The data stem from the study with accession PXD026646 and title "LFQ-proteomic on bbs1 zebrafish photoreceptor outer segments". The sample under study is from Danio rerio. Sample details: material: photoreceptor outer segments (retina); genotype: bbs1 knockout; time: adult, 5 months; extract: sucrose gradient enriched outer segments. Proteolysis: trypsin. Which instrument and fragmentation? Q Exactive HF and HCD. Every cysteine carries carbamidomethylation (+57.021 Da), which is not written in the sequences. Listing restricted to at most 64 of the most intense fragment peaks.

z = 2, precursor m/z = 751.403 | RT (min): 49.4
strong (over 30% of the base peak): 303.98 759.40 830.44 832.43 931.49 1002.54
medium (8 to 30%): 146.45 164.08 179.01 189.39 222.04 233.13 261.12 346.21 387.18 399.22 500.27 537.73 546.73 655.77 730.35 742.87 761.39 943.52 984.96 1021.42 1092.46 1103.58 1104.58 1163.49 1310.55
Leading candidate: LGLDTAVATQTQQR - very likely
Formula: C62H108N20O23
Calculated monoisotopic mass: 1500.7896 Da
From protein: Membrane-associated guanylate kinase, WW and PDZ domain-containing protein 3 isoform X1 (magi3b, A0AC58JVU9)
Location: 375-388
Observed mass: 1500.791 Da
Ions assigned: 399.22 (b4); 500.27 (b5); 761.39 (y6); 832.43 (y7); 931.49 (y8); 1002.54 (y9); 1103.58 (y10); 1104.58 (y10 M+1)